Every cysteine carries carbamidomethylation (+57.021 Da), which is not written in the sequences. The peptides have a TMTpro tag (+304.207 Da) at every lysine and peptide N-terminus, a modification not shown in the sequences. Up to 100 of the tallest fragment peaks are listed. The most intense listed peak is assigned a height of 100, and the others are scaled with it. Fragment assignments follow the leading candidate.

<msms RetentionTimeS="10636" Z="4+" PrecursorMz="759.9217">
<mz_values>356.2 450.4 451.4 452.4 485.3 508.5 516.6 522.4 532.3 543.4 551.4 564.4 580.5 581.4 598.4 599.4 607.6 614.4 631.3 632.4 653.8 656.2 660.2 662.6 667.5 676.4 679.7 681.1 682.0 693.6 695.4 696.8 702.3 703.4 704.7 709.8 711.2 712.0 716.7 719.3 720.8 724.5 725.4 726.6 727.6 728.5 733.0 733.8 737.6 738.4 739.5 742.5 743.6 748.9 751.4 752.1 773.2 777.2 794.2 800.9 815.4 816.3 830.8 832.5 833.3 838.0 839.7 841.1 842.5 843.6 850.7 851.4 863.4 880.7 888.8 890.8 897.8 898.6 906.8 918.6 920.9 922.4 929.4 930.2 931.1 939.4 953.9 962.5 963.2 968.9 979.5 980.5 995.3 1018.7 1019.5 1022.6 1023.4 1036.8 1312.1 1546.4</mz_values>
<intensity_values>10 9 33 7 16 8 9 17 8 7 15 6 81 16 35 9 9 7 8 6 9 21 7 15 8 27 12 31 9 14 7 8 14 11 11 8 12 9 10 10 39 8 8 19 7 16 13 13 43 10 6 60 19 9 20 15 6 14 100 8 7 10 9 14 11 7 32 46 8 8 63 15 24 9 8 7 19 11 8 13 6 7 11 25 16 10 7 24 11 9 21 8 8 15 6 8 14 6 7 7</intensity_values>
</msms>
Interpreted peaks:
580.5	b7++
451.4	y1+
751.4	y4+
522.4	y2+
662.6	b3+
918.6	b5+
704.7	y10++
1022.6	b15++
695.4	y10-H2O++
452.4	y1+ iso1
Possible sequences:
* DLEQQLQDELLEVVSELQTAK (fairly high, 90%)
Modified residues: only the fixed ones | Elemental formula: C120[13C]14H224N28[15N]4O46 | Mass error: +1.8 ppm | Intensity explained: 14% | Bond coverage: 8 of 20 | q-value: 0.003 | Protein's organism: Homo sapiens

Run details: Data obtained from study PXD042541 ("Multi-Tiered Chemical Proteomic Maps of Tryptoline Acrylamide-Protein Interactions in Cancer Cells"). Source organism: Homo sapiens. Experimental condition: strain: Ramos; material: cells. Proteolysis was carried out with trypsin. Which fragmentation method? CID. Fragment masses are of low resolution, good to about 0.5 m/z.